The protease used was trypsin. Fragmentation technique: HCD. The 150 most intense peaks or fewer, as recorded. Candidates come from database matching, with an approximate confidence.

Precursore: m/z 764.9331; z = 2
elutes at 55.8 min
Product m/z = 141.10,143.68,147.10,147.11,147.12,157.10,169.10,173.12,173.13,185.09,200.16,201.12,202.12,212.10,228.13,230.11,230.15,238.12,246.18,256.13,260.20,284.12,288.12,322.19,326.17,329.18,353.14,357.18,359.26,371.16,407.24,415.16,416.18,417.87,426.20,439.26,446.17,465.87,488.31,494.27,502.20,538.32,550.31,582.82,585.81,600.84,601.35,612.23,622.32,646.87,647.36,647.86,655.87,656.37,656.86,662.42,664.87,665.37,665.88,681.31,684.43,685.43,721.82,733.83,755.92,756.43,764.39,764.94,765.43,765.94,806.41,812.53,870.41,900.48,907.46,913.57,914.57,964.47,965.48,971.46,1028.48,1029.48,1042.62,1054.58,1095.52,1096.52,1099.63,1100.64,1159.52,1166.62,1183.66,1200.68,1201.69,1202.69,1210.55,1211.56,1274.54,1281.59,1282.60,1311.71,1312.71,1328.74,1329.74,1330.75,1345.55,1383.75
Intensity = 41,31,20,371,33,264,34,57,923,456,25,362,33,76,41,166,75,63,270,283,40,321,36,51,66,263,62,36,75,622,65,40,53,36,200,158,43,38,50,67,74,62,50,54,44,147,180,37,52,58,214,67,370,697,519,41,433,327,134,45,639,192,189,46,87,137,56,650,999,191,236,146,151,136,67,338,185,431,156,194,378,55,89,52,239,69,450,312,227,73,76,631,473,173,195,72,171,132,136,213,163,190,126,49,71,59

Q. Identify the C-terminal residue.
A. K = lysine.

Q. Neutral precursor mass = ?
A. The m/z less the proton mass (1.00728), all multiplied by 2, is 1527.852 Da.

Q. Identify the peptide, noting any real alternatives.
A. TVQTGETKPVELVK
Match probability: 0.99

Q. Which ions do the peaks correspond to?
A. {"147.11": "y1", "173.13": "a2", "201.12": "b2", "202.12": "internal-QT-CO", "212.10": "internal-QT-H2O", "228.13": "internal-VQ", "230.11": "internal-QT", "230.15": "internal-TK", "246.18": "y2", "288.12": "internal-TGE", "326.17": "internal-PVE", "329.18": "b3", "359.26": "y3", "416.18": "internal-QTGE", "439.26": "internal-PVEL", "488.31": "y4", "538.32": "internal-PVELV", "585.81": "b11++", "600.84": "y11++", "655.87": "y12-H2O++", "656.37": "y12-NH3++", "656.86": "y12-NH3++ isotope", "664.87": "y12++", "665.37": "y12++ isotope", "665.88": "y12++ 2nd isotope", "684.43": "y6", "685.43": "y6 isotope", "755.92": "prec-H2O++", "764.94": "prec++", "765.43": "prec++ isotope", "812.53": "y7", "913.57": "y8", "914.57": "y8 isotope", "1042.62": "y9", "1099.63": "y10", "1183.66": "y11-NH3", "1200.68": "y11", "1201.69": "y11 isotope", "1202.69": "y11 2nd isotope", "1311.71": "y12-NH3", "1312.71": "y12-NH3 isotope", "1328.74": "y12", "1329.74": "y12 isotope", "1330.75": "y12 2nd isotope"}

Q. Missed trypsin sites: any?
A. The peptide contains none.